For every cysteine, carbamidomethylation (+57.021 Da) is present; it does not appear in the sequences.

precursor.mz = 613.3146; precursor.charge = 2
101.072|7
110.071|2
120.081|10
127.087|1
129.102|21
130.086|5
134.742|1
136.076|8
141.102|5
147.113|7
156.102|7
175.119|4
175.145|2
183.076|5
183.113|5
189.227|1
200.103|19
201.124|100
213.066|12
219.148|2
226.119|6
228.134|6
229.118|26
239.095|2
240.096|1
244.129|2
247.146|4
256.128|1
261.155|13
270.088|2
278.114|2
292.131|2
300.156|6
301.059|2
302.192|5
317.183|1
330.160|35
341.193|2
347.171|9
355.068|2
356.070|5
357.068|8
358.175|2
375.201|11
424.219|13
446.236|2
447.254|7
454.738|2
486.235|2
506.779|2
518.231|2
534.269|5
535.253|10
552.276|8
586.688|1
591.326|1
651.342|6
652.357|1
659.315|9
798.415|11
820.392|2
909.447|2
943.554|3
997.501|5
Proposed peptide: DIAQFVQYNK, probability 99%
Modifications: none
Calculated monoisotopic mass: 1224.6139 Da
Protein match: VWFA domain-containing protein (PTTT1_LOCUS27084, A0A8J9TED1)
Residues: 206-215
Organism: Phaeodactylum tricornutum
Matched peaks:
101.072|7 (imm. Q)
110.071|2 (?)
120.081|10 (imm. F)
127.087|1 (?)
129.102|21 (y1-H2O)
130.086|5 (y1-NH3)
134.742|1 (?)
136.076|8 (imm. Y)
141.102|5 (?)
147.113|7 (y1)
156.102|7 (?)
175.119|4 (?)
175.145|2 (?)
183.076|5 (?)
183.113|5 (?)
189.227|1 (?)
200.103|19 (internal-AQ)
201.124|100 (a2)
213.066|12 (?)
219.148|2 (internal-FV-CO)
226.119|6 (?)
228.134|6 (internal-VQ)
229.118|26 (b2)
239.095|2 (?)
240.096|1 (?)
244.129|2 (y2-NH3)
247.146|4 (internal-FV)
256.128|1 (?)
261.155|13 (y2)
270.088|2 (?)
278.114|2 (internal-YN)
292.131|2 (internal-QY)
300.156|6 (b3)
301.059|2 (?)
302.192|5 (?)
317.183|1 (?)
330.160|35 (?)
341.193|2 (?)
347.171|9 (internal-AQF)
355.068|2 (?)
356.070|5 (?)
357.068|8 (?)
358.175|2 (?)
375.201|11 (internal-QFV)
424.219|13 (y3)
446.236|2 (?)
447.254|7 (?)
454.738|2 (?)
486.235|2 (?)
506.779|2 (?)
518.231|2 (?)
534.269|5 (y4-H2O)
535.253|10 (y4-NH3)
552.276|8 (y4)
586.688|1 (?)
591.326|1 (?)
651.342|6 (y5)
652.357|1 (?)
659.315|9 (?)
798.415|11 (y6)
820.392|2 (?)
909.447|2 (y7-NH3)
943.554|3 (?)
997.501|5 (y8)

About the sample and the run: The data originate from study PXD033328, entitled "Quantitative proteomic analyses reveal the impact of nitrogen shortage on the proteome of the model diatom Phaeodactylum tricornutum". The sample is from Phaeodactylum tricornutum. 20 µg protein stacked in NuPAGE gel, in-gel trypsin digestion, tip-based strong cation exchange into 4 fractions, C18 desalting; nanoLC (Reprosil C18, 140 min gradient) on Q Exactive HF, data-dependent MS/MS. The sample: strain: Pt1 CCMP2561; material: cells; time: 7 days. Proteins were proteolysed with trypsin. Mass spectrometer Q Exactive HF, fragmentation HCD.